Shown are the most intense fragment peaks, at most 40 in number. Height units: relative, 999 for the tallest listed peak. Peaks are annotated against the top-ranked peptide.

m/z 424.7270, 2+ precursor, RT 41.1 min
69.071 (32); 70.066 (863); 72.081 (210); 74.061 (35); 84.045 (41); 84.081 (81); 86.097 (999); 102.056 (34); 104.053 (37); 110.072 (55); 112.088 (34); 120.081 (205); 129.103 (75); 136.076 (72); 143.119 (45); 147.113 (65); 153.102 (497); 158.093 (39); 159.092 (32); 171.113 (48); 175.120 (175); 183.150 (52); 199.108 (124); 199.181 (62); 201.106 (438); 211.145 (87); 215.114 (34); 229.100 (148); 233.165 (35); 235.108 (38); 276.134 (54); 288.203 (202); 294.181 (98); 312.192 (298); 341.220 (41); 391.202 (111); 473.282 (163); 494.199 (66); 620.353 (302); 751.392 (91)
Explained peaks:
175.120  y1
473.282  y5
620.353  y6
751.392  y7
229.100  b2
158.093  y1-NH3
215.114  y2-NH3
201.106  a2
143.119  int(LG-CO)
171.113  int(LG)
276.134  int(FGA)
70.066  Imm-P
86.097  Imm-L/I
104.053  Imm-M
112.088  Imm-R-NH3
120.081  Imm-F
Rank 1: PMFGALGR
Chance of being right: 95%
PTMs: none; Theoretical neutral mass: 847.4374 Da; Precursor error: +2.4 ppm; Share of listed intensity explained: 60%; Cleavages seen: 4 of 7; Protein match: Urease subunit alpha (ureC, A0ABY6I3H3); Location: 481-488; Protein's organism: Streptomyces peucetius

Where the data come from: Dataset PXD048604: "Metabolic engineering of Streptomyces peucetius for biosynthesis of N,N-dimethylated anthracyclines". Sample: Streptomyces peucetius subsp. caesius. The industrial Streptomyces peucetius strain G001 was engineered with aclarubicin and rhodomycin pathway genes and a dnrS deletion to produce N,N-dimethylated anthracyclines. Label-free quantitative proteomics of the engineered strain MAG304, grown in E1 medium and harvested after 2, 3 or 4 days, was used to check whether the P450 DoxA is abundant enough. The digest was prepared with trypsin. The instrument was Q Exactive HF, and the fragmentation method was HCD.